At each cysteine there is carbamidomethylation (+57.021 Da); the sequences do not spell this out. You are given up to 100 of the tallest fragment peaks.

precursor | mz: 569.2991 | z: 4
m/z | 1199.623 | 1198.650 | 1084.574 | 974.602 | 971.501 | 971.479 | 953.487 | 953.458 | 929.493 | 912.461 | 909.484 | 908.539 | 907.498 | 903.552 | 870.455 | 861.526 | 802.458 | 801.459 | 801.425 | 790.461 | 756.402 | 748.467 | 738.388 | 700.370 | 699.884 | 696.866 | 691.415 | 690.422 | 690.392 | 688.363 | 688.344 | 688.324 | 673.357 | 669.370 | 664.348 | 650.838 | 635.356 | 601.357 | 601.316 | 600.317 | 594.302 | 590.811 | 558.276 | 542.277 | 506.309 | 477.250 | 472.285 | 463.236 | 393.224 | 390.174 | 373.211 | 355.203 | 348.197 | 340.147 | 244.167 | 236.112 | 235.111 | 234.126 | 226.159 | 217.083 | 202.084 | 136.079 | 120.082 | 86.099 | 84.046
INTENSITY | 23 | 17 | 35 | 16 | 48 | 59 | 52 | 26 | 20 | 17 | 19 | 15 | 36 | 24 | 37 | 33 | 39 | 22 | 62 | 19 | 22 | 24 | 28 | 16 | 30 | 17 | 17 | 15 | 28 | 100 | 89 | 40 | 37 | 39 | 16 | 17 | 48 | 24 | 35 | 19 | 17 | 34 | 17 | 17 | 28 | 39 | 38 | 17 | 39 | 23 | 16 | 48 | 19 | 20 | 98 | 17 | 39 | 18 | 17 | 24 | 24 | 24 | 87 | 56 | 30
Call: AALHLYSNTLNFQISEVEPK - confident
PTMs: none
Calculated monoisotopic mass: 2273.1692 Da
Share of listed intensity explained: 53%
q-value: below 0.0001
Protein match: N-alpha-acetyltransferase 10 (NAA10, P41227)
Taxon: Homo sapiens
Measured neutral mass: 2273.167 Da
Order not fixed by the main ion series: A1-H4, N11-F12, P19-K20
Peak annotations: 86.10 imm(L/I), 120.08 imm(F), 136.08 imm(Y), 202.08 internal SN, 217.08 internal SE, 244.17 y2+, 355.20 y3-H2O+, 373.21 y3+, 390.17 internal NFQ, 393.22 b4+, 472.29 y4+, 477.25 b9-H2O++, 506.31 b5+, 590.81 b11-H2O++, 601.32 y5+, 664.35 b12-H2O++, 669.37 b6+, 673.36 b12++, 688.34 y6+, 738.39 b7-H2O+, 756.40 b7+, 801.43 y7+, 870.46 b8+, 912.46 y8-NH3+, 929.49 y8+, 953.49 b9-H2O+, 971.50 b9+, 1084.57 b10+

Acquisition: Sampled organism(s): Homo sapiens. Experimental condition: material: induced pluripotent stem cells; strain: 32R1-P32. Digestion protease: trypsin. Acquired on TripleTOF 5600.